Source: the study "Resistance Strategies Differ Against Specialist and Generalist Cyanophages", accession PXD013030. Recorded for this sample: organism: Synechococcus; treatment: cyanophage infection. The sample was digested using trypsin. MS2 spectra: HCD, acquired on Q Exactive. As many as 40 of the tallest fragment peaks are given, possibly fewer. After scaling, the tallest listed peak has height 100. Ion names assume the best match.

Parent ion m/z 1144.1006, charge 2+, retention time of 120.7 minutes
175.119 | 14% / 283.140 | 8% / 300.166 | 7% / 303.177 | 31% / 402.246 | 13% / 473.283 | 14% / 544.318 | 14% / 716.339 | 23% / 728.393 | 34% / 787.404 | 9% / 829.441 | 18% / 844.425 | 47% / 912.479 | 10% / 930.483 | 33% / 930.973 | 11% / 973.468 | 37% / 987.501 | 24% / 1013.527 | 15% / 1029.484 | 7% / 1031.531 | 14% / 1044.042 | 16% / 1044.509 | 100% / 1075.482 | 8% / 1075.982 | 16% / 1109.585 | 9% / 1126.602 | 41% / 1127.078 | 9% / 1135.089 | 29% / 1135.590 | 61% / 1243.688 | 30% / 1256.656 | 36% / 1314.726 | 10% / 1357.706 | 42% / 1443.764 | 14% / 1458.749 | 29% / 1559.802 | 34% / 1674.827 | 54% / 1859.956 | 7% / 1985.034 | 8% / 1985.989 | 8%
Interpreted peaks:
y(1) 175.12
y(3) 303.18
y(4) 402.25
y(5) 473.28
y(6) 544.32
y(8) 787.40
y(9) 844.43
y(10) 973.47
y(11) 1044.51
y(13) 1256.66
y(14) 1357.71
y(15) 1458.75
y(16) 1559.80
y(17) 1674.83
y(18) 1859.96
y(19)++ 987.50
y(20)++ 1044.04
b(6) 728.39
b(7) 829.44
b(8) 930.48
b(9) 1031.53
b(11) 1243.69
b(12) 1314.73
b(13) 1443.76
b(8)-H2O 912.48
b(9)-H2O 1013.53
b(10)-H2O 1126.60
prec-H2O++ 1135.09
prec-NH3++ 1135.59
internal NK[+57.0215] 300.17
Assignment: VTINK[+57.0215]DTTTIVAEGNEAAVGAR, 0.85
Modifications: carbamidomethylation on K5; Molecular formula: C95H163N29O36; Calculated mass: 2286.1816 Da; Share of listed intensity explained: 89%; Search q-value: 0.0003